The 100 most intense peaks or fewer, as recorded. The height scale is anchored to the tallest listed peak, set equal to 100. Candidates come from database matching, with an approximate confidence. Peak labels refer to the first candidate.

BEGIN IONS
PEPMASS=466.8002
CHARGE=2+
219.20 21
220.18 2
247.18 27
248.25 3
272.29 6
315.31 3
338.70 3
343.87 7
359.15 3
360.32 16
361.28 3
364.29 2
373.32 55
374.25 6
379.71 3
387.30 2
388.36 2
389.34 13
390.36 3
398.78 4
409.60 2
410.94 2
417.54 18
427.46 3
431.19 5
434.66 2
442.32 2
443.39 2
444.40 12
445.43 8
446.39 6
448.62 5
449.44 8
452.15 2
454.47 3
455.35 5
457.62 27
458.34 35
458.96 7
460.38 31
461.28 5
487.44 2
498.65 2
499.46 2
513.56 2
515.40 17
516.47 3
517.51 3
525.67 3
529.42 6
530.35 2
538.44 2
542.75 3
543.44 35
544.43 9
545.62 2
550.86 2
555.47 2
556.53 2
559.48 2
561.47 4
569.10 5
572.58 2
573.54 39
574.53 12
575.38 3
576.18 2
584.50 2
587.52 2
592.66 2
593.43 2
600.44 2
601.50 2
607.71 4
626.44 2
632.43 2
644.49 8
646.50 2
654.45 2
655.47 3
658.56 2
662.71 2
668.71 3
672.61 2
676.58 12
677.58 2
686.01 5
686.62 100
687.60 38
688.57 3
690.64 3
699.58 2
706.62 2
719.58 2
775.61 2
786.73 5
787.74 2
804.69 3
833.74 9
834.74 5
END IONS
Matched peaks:
219.20,a(2)
247.18,b(2)
315.31,y(3)-NH3
360.32,b(3)
361.28,b(3) isotope
389.34,y(4)
390.36,y(4) isotope
417.54,y(8) 2+
455.35,b(4)-H2O
460.38,y(5)
461.28,y(5) isotope
544.43,b(5)
545.62,b(5) isotope
573.54,y(6)
574.53,y(6) isotope
658.56,b(7)
686.62,y(7)
687.60,y(7) isotope
833.74,y(8)
834.74,y(8) isotope
Possible peptides:
#1 VFLLAGGKK [99%]
Formula: C45H77N11O10
Matched intensity: 46%
Bond coverage: 6 of 8
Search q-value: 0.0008
Measured neutral mass: 931.586 Da
Residues the ladder does not order: none

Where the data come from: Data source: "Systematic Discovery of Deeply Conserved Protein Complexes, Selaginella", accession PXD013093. The biological material was derived from Selaginella moellendorffii. Experimental condition: run type: fraction series; material: green tissue; extract: native protein extract, size exclusion chromatography; fraction: SEC fraction 20. The digesting enzyme was trypsin. These spectra were measured on Orbitrap Fusion Lumos. Fragments were measured at unit resolution, so match them within 0.5 m/z.